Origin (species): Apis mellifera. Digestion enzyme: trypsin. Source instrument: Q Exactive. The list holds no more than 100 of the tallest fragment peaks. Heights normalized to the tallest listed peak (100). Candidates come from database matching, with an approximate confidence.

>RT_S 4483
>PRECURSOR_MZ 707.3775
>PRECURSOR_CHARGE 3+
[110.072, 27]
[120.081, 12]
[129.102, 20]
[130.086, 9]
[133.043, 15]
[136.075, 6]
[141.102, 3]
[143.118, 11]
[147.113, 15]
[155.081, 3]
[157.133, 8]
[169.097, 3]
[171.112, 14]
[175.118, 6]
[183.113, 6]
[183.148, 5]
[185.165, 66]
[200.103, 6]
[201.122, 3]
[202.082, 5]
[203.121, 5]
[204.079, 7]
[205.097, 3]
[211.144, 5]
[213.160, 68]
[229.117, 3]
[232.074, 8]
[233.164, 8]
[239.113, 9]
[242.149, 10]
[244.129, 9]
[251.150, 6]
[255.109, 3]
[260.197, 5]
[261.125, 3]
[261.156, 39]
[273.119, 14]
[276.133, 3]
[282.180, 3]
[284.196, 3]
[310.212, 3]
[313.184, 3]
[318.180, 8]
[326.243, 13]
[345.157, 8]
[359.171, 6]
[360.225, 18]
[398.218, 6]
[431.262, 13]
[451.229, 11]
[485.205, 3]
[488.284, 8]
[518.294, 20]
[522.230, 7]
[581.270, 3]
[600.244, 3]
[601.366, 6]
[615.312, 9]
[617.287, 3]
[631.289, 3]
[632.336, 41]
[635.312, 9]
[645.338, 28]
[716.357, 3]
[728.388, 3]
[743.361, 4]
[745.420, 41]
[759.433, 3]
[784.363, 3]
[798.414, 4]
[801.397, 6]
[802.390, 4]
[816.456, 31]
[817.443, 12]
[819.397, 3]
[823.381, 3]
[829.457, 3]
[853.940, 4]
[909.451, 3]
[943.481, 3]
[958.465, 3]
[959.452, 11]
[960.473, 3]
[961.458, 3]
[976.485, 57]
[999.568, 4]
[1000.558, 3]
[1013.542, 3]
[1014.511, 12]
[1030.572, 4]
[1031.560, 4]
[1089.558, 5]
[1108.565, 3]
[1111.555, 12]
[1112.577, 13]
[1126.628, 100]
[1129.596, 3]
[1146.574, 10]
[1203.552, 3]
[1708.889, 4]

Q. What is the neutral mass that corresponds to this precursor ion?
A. Neutral mass: 2119.111 Da; formula: (m/z − 1.00728) × 3.

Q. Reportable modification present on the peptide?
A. Yes. Modification entry: carbamidomethylation on C13.

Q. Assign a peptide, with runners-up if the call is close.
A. IVIFGATGNTGLC[Carbamidomethyl]ALNSAVNK
Confidence in the match: 99%

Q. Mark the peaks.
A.
imm(F)	120.081
y1-18	129.102
y1-17	130.086
imm(C(cam))	133.043
GL-28 internal	143.118
y1	147.113
GL internal	171.112
a2	185.165
NS internal	202.082
C[Carbamidomethyl]A-28 internal	204.079
FG internal	205.097
b2	213.160
C[Carbamidomethyl]A internal	232.074
y2-17	244.129
TGN-18 internal	255.109
y2	261.156
TGN internal	273.119
FGA internal	276.133
IFG internal	318.180
b3	326.243
LC[Carbamidomethyl]A internal	345.157
y3	360.225
y4	431.262
y5	518.294
b6	601.366
y6-17	615.312
y6	632.336
y7-17	728.388
y7	745.420
b8	759.433
y8	816.456
y9-18	958.465
y9-17	959.452
y9	976.485
b11-18	1013.542
b11	1031.560
y10	1089.558
b12-18	1126.628

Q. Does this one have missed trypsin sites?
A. Count: 0.